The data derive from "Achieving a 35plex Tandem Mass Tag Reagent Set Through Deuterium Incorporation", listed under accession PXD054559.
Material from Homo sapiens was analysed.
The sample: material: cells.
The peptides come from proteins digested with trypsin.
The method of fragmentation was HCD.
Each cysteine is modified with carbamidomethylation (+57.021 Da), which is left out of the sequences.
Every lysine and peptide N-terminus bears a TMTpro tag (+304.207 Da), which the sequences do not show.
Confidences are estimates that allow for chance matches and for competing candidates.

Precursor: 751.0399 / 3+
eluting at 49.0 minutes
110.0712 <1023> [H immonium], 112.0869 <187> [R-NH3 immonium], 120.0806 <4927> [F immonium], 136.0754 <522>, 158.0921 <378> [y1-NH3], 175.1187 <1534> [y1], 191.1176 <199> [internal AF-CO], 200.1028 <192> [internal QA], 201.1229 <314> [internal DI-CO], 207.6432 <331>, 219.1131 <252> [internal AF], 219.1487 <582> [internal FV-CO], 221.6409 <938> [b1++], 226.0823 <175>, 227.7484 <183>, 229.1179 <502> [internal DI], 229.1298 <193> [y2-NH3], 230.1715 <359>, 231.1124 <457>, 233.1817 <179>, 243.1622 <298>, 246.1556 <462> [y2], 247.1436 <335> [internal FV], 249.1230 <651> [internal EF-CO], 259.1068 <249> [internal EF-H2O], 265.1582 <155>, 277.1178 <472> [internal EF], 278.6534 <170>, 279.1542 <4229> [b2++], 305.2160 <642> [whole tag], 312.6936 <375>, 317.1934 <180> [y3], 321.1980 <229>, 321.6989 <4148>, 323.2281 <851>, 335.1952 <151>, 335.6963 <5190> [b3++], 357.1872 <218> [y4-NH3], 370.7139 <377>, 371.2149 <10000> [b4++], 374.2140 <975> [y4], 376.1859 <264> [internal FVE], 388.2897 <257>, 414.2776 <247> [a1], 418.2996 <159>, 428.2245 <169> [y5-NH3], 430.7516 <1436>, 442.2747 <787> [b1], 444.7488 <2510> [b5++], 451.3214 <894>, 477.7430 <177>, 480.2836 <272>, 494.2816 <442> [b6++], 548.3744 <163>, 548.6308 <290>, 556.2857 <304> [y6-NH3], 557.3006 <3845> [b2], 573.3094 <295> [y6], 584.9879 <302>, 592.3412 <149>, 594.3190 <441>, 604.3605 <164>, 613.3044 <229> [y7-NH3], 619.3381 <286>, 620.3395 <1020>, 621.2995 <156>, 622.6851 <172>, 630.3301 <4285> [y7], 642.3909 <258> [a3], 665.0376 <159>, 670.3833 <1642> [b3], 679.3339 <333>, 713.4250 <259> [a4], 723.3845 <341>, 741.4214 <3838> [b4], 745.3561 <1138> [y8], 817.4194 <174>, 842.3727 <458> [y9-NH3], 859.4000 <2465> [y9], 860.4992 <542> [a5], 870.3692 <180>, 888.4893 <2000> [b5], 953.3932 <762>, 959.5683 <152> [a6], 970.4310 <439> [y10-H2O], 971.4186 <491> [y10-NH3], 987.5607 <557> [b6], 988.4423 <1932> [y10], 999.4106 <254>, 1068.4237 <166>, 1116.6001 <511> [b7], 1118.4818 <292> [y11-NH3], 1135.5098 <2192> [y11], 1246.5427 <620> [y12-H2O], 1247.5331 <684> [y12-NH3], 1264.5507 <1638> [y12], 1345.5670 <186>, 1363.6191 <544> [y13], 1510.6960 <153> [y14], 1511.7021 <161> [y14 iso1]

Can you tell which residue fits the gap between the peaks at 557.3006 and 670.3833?
Subtraction gives 113.0827, which matches the residue mass of leucine or isoleucine (L/I) (113.0841).

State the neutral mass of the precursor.
Result 2250.098 Da; calc: (m/z − 1.00728) × 3.

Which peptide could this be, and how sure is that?
1. HDIAFVEFENDGQAGAAR 0.99

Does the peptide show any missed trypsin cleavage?
None present.

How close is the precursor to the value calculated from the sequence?
From the calculated m/z, 751.0403, an error of -0.5 ppm follows.